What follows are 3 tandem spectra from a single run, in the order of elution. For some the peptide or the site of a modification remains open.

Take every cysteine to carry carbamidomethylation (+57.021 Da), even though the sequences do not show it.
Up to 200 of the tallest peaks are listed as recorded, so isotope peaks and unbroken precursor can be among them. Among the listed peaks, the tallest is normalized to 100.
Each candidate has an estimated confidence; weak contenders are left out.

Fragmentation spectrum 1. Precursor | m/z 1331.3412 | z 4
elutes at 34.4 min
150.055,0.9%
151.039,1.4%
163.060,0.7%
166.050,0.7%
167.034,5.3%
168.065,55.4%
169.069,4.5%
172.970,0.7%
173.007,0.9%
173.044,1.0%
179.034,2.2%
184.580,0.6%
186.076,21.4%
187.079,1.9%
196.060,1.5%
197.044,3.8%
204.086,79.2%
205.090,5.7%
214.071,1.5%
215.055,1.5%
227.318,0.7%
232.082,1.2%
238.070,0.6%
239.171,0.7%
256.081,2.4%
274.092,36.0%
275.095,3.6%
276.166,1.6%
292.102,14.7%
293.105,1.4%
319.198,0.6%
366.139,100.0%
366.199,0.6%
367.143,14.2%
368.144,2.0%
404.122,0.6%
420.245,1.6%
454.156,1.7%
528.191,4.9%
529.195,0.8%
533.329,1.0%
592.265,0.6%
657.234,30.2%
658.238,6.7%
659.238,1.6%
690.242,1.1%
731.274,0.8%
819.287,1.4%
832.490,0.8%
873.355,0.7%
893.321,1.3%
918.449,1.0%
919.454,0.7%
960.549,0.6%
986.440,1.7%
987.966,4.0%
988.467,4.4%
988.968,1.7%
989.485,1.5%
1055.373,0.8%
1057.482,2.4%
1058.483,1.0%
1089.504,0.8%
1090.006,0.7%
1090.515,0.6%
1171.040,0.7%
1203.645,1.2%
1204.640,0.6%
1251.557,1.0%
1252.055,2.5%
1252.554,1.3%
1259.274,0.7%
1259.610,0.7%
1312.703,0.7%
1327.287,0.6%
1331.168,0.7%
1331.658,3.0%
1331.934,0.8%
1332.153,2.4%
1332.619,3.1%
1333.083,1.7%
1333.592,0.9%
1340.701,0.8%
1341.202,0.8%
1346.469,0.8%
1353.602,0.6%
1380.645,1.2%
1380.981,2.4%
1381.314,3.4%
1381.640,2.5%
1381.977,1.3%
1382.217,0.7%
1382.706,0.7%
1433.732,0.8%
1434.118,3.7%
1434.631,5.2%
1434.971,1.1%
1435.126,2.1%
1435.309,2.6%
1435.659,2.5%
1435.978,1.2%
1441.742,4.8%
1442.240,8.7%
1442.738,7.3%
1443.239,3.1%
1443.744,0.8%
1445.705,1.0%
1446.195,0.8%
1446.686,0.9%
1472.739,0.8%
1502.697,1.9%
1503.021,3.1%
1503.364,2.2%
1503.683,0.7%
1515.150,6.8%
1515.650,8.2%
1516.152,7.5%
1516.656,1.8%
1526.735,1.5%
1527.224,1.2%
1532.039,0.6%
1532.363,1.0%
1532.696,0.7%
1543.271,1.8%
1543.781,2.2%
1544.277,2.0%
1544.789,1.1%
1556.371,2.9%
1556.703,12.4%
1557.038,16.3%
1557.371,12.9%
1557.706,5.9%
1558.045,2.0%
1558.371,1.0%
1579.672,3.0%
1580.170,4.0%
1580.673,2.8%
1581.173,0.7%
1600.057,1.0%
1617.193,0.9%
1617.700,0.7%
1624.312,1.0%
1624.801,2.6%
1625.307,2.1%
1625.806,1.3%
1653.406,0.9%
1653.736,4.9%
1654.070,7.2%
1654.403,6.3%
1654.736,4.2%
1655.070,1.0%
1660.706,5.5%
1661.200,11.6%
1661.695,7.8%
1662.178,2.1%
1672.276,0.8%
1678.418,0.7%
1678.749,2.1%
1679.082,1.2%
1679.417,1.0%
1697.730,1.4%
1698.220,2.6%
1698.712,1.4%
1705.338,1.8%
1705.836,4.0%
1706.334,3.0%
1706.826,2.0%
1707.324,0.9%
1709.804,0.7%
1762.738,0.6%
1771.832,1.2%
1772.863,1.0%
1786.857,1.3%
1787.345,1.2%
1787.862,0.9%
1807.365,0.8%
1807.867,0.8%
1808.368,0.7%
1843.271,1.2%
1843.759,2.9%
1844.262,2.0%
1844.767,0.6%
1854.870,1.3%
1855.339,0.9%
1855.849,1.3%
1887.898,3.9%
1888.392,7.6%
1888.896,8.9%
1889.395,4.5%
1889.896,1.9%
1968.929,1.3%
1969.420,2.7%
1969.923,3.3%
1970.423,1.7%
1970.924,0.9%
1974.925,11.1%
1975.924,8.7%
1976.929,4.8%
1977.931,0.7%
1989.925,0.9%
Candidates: none found

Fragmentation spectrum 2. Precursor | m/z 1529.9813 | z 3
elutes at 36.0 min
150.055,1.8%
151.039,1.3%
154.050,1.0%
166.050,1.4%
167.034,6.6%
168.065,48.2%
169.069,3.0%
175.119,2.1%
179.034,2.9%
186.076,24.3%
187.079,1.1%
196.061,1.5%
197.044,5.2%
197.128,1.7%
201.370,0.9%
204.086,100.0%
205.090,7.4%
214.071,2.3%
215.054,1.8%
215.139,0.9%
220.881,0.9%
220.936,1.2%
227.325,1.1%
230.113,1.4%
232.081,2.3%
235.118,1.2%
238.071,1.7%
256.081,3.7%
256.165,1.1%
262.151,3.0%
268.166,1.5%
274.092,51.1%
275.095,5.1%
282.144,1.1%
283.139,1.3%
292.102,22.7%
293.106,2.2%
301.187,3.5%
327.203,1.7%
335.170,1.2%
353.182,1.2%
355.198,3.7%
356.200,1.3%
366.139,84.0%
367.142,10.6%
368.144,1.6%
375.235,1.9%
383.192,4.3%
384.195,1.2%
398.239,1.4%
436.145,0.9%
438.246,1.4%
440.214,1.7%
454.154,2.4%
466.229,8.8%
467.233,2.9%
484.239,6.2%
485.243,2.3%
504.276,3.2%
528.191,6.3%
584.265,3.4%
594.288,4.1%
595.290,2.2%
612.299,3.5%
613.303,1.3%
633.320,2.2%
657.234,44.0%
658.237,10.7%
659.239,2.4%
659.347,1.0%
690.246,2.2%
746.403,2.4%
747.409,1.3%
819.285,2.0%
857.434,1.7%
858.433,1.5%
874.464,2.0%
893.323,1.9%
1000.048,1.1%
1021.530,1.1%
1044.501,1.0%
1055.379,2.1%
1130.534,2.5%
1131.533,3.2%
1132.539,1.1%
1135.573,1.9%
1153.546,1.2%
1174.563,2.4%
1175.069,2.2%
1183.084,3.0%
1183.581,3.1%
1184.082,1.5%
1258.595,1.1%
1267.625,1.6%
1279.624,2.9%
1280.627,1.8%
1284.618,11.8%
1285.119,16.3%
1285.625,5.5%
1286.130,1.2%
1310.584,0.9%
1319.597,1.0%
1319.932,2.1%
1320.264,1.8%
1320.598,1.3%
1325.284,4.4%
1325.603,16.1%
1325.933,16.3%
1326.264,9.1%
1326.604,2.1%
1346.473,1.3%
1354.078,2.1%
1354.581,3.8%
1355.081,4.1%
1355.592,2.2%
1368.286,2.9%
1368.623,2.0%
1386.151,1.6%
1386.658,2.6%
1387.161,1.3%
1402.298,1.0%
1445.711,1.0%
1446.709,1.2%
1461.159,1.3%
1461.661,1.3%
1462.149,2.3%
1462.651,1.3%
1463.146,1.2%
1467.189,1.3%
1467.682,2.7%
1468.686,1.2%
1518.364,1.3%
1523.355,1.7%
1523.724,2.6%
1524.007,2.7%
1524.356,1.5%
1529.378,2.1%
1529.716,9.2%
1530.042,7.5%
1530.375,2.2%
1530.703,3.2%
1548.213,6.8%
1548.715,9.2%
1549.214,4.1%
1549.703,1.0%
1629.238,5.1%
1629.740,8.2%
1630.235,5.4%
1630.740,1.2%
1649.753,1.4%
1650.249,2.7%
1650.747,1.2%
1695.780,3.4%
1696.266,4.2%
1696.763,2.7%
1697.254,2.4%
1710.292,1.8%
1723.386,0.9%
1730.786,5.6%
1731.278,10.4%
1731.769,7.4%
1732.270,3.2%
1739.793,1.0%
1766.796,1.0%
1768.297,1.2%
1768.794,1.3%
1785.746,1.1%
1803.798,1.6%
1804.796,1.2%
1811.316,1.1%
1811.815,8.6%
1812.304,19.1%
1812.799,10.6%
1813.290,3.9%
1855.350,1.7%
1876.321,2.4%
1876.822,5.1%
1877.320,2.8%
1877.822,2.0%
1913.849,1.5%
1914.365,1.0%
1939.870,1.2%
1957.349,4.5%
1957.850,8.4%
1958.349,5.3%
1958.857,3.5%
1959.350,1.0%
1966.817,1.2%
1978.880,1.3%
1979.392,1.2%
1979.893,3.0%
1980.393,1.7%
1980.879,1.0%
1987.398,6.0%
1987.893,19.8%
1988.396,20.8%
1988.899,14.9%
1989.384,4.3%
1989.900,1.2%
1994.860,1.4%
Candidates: {"AALAAFNAQNNGSNFQLEEISR, glycosylated (about 2223 Da of glycan, composition uncertain)": 0.90}
Peak annotations:
168.065	oxonium HexNAc-2H2O
169.069	oxonium HexNAc-2H2O isotope
175.119	y1
186.076	oxonium HexNAc-H2O
187.079	oxonium HexNAc-H2O isotope
204.086	oxonium HexNAc
205.090	oxonium HexNAc isotope
256.165	b3
262.151	y2
327.203	b4
366.139	oxonium HexHexNAc
367.142	oxonium HexHexNAc isotope
368.144	oxonium HexHexNAc 2nd isotope
375.235	y3
398.239	b5
504.276	y4
528.191	oxonium Hex2HexNAc
633.320	y5
746.403	y6
747.409	y6 isotope
857.434	y7-17
858.433	y7-17 isotope
874.464	y7
1021.530	y8
1135.573	y9
1183.084	Y0^2
1183.581	Y0^2 isotope
1184.082	Y0^2 2nd isotope
1279.624	y11
1280.627	y11 isotope
1284.618	Y1^2
1285.119	Y1^2 isotope
1285.625	Y1^2 2nd isotope
1286.130	Y1^2 3rd isotope
1386.151	Y2^2
1386.658	Y2^2 isotope
1387.161	Y2^2 2nd isotope
1467.189	Y3^2
1467.682	Y3^2 isotope
1548.213	Y4^2
1548.715	Y4^2 isotope
1549.214	Y4^2 2nd isotope
1549.703	Y4^2 3rd isotope
1629.238	Y5^2
1629.740	Y5^2 isotope
1630.235	Y5^2 2nd isotope
1630.740	Y5^2 3rd isotope

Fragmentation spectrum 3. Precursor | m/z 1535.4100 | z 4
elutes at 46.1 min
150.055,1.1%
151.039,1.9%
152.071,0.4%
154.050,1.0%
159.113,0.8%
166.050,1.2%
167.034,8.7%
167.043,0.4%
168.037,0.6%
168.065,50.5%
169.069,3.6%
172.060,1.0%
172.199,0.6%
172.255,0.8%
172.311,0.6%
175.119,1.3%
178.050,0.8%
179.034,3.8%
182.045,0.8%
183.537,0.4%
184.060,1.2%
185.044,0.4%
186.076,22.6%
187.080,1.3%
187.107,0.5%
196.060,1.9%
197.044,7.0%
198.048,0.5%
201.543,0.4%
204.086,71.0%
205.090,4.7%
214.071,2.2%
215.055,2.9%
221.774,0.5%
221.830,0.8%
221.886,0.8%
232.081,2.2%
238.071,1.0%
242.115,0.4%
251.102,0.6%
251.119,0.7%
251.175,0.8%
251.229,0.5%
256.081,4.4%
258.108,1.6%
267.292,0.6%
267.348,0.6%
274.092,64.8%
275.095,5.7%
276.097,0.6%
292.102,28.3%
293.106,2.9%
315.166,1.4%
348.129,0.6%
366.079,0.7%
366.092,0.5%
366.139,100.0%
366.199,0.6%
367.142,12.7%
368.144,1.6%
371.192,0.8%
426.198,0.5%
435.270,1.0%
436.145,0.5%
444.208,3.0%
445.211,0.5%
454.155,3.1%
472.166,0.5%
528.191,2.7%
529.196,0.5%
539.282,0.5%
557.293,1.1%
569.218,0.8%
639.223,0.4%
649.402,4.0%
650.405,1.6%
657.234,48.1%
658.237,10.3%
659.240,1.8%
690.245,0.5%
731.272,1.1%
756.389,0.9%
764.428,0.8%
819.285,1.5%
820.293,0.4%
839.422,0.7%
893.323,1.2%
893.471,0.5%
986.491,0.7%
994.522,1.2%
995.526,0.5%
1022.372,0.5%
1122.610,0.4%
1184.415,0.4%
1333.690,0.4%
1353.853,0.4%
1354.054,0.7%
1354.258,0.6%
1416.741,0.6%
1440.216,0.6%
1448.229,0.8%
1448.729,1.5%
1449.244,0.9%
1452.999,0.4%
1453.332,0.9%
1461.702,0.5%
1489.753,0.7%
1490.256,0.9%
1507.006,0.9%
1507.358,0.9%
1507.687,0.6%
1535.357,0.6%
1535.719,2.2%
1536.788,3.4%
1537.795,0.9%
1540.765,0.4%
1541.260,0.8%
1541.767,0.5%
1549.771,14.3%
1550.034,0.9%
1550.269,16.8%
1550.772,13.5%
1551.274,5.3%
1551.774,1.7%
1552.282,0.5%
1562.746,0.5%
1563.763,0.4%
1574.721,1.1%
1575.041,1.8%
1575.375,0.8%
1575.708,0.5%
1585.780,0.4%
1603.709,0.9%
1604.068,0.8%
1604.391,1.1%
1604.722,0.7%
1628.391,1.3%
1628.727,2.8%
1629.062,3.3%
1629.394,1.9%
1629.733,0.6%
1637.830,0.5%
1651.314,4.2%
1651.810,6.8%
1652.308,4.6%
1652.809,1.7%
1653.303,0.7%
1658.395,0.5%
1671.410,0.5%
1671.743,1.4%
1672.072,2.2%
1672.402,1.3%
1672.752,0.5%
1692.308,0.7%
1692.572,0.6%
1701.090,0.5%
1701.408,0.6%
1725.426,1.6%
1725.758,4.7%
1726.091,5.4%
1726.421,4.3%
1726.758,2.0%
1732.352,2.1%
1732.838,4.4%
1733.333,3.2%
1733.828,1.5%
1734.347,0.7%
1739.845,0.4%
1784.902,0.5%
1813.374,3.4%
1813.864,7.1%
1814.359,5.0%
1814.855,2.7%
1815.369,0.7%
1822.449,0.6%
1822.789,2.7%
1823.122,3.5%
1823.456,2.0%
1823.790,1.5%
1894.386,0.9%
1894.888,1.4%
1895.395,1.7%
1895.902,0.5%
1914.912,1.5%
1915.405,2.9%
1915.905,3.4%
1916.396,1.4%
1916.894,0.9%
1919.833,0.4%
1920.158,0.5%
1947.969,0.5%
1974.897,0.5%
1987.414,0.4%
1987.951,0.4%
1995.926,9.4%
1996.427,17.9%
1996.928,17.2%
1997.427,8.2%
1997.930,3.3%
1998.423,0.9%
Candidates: {"SVQEIQATFFYFTPNKTEDTIFLR carrying about 3243 Da of N-glycan of unsettled composition": 0.90}
Peak annotations:
168.065	oxonium HexNAc-2H2O
169.069	oxonium HexNAc-2H2O isotope
175.119	y1
186.076	oxonium HexNAc-H2O
187.080	oxonium HexNAc-H2O isotope
204.086	oxonium HexNAc
205.090	oxonium HexNAc isotope
258.108	int QE
274.092	oxonium NeuAc-H2O
275.095	oxonium NeuAc-H2O isotope
276.097	oxonium NeuAc-H2O 2nd isotope
292.102	oxonium NeuAc
293.106	oxonium NeuAc isotope
315.166	b3
366.139	oxonium HexHexNAc
367.142	oxonium HexHexNAc isotope
368.144	oxonium HexHexNAc 2nd isotope
371.192	int QEI
435.270	y3
444.208	b4
445.211	b4 isotope
528.191	oxonium Hex2HexNAc
529.196	oxonium Hex2HexNAc isotope
557.293	b5
649.402	y5
650.405	y5 isotope
657.234	oxonium HexHexNAcNeuAc
658.237	oxonium HexHexNAcNeuAc isotope
659.240	oxonium HexHexNAcNeuAc 2nd isotope
994.522	y8
995.526	y8 isotope
1549.771	Y1^2
1550.269	Y1^2 isotope
1550.772	Y1^2 2nd isotope
1551.274	Y1^2 3rd isotope
1651.314	Y2^2
1651.810	Y2^2 isotope
1652.308	Y2^2 2nd isotope
1652.809	Y2^2 3rd isotope
1813.374	Y4^2
1813.864	Y4^2 isotope
1814.359	Y4^2 2nd isotope
1814.855	Y4^2 3rd isotope

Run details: The sample: material: plasma. The proteins had been digested by trypsin. The peptide ions were fragmented by HCD.